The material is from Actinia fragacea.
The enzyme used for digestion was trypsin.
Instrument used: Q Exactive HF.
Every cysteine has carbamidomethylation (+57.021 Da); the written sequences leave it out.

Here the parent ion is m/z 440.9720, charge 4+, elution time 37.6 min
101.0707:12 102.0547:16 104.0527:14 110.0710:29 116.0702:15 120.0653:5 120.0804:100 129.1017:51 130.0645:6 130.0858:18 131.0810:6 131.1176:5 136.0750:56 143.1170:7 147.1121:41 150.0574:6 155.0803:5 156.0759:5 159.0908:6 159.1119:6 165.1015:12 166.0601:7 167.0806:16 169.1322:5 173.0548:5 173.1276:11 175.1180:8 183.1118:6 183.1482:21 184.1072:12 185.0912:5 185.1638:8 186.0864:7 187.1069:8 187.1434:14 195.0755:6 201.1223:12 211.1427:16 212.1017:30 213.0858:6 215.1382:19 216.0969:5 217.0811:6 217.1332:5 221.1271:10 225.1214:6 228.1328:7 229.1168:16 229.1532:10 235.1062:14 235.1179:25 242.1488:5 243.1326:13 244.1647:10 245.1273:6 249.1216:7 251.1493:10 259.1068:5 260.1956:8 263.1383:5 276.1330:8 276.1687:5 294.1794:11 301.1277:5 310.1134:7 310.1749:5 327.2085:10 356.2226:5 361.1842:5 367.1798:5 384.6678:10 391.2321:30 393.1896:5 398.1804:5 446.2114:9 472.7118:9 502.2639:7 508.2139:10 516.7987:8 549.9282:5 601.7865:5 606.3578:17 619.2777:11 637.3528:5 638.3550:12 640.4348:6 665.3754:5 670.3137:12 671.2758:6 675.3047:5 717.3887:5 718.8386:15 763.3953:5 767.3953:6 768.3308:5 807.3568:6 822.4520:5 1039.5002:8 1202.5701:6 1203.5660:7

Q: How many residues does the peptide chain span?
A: It contains 14 residues.

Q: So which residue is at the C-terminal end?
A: K, lysine.

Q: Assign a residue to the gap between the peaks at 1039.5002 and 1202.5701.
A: The difference is 163.0699, which corresponds to tyrosine (Y), residue mass 163.0633.

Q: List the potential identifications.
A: IPNPHYFEDKEPFK - 99%

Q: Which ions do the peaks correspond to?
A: 147.1121 is y1 +K; 294.1794 is y2 +F; 391.2321 is y3 +P; 763.3953 is y6 +DKE; 1039.5002 is y8 +FE; 1202.5701 is y9 +Y; 601.7865 is y9++; 670.3137 is y10++ +H; 718.8386 is y11++ +P; 549.9282 is y13+++ +PN; 211.1427 is b2 +IP; 129.1017 is y1-H2O; 130.0858 is y1-NH3; 276.1687 is y2-H2O; 502.2639 is y4-H2O; 183.1482 is a2; 398.1804 is internal-PHY; 446.2114 is internal-PNPH; 102.0547 is imm(E); 110.0710 is imm(H); 120.0804 is imm(F); 136.0750 is imm(Y); 1203.5660 is y9 isotope